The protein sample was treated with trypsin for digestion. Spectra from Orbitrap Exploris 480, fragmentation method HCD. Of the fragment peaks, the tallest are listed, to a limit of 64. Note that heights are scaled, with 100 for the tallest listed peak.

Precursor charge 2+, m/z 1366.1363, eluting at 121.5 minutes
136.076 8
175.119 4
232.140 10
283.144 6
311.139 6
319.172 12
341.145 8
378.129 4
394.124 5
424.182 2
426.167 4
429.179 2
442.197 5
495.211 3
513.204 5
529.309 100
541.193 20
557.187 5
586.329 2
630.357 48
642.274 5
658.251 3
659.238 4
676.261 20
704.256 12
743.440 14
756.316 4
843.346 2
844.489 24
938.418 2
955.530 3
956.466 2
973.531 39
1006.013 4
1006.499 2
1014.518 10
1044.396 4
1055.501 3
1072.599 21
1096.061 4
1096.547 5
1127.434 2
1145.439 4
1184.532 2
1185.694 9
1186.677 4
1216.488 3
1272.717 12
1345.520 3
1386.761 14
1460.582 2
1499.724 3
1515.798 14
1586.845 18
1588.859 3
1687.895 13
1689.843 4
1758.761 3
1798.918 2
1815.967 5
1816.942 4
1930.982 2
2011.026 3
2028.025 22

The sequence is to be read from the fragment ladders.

Precursor m/z 1366.1363 at 2+ works out to 2730.258 Da neutral mass.

y ions in order from the C-terminus, measured from water plus a proton (19.018):
y1 175.119: +156.101 = R
y2 232.140: +57.021 = G
y3 319.172: +87.032 = S
y5 529.309: +210.137 = maybe L/I + P; order not shown
y6 630.357: +101.048 = T
y7 743.440: +113.083 = L/I
y8 844.489: +101.049 = T
y9 973.531: +129.042 = E
y10 1072.599: +99.068 = V
y11 1185.694: +113.095 = L/I
y12 1272.717: +87.023 = S
y13 1386.761: +114.044 = N
y14 1515.798: +129.037 = E
y15 1586.845: +71.047 = A
y16 1687.895: +101.050 = T
y17 1815.967: +128.072 = Q
y18 1930.982: +115.015 = D
y19 2028.025: +97.043 = P
From the end of the y ladder to the whole peptide (MH+): 703.24 = a stretch that the mass alone does not identify

The b ions, taken from the N-terminus, build up from a proton (1.007):
b2 311.139: +310.132 = maybe F + Y; order not shown
b3 426.167: +115.028 = D
b4 541.193: +115.026 = D
b5 704.256: +163.063 = Y
b? 1044.396: +340.140 = a stretch that the mass alone does not identify
b? 1145.439: +101.043 = T
b? 1216.488: +71.049 = A
b? 1345.520: +129.032 = E
b? 1758.761: +413.241 = a stretch that the mass alone does not identify

Putting the steps together: [310.132]DDYPDQTAENSLVETLT[210.137]SGR. This is not a full sequence. Any L could be I.

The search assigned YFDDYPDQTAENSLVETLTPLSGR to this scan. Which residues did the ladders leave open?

- YF: calculated 310.132, observed 310.132
- PL: calculated 210.137, observed 210.137
Whole peptide: calculated 2730.266 Da, measured 2730.258.

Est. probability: 0.99
Peak annotations:
175.119,y1 +R
232.140,y2 +G
319.172,y3 +S
529.309,y5 +PL
630.357,y6 +T
743.440,y7 +L
844.489,y8 +T
973.531,y9 +E
1072.599,y10 +V
1185.694,y11 +L
1272.717,y12 +S
1386.761,y13 +N
1515.798,y14 +E
1586.845,y15 +A
1687.895,y16 +T
1815.967,y17 +Q
1930.982,y18 +D
2028.025,y19 +P
1014.518,y19²⁺
1096.061,y20²⁺ +Y
311.139,b2 +YF
426.167,b3 +D
541.193,b4 +D
704.256,b5 +Y
1044.396,b8 +PDQ
1145.439,b9 +T
1216.488,b10 +A
1345.520,b11 +E
1758.761,b15
955.530,y9-H2O
1798.918,y17-NH3
1006.013,y19-NH3²⁺
1127.434,b9-H2O
283.144,a2
676.261,a5
341.145,int PDQ
378.129,int FDD
394.124,int DDY
442.197,int PDQT
642.274,int PDQTAE
136.076,immonium Y